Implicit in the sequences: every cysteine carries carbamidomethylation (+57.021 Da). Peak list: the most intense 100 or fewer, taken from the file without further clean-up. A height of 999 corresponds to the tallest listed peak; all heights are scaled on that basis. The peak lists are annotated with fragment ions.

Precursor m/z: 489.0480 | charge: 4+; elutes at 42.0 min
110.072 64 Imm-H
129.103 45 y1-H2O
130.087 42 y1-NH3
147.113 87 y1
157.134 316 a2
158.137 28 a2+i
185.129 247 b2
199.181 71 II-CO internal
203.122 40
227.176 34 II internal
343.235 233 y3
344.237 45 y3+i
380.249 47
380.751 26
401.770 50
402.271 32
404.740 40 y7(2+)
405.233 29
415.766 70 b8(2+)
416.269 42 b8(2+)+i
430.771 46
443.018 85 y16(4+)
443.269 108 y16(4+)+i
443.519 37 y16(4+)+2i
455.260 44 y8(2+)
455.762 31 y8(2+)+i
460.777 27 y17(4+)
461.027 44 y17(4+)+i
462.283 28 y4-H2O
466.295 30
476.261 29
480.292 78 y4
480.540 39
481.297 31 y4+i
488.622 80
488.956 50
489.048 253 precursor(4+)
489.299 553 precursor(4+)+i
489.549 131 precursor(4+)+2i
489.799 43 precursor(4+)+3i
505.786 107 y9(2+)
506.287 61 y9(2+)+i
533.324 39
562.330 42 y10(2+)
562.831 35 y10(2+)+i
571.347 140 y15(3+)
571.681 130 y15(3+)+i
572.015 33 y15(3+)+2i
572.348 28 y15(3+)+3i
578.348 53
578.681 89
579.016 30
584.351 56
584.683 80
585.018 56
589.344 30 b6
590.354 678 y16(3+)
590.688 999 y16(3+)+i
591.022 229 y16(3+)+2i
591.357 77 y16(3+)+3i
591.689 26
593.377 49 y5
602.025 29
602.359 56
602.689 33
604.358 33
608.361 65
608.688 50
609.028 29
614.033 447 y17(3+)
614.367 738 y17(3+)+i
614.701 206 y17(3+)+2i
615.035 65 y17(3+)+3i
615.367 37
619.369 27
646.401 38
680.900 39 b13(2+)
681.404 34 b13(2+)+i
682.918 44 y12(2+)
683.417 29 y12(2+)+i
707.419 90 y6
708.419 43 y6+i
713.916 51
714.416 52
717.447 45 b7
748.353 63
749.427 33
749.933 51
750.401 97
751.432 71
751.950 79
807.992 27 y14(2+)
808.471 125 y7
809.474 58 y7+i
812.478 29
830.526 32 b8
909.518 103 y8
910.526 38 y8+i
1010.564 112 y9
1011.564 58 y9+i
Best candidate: LAGPLHKIITTTNLHPVK 0.99
Elemental formula: C90H153N25O23 | Calculated monoisotopic mass: 1952.1571 Da | Mass error: +3.0 ppm | Explained intensity: 81% | Bonds covered: 15 of 17 | Stretches of unproven order: L5-H6, P16-V17

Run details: Source organism: Homo sapiens. Peptides were produced with trypsin as the protease. Fragmentation was done with HCD.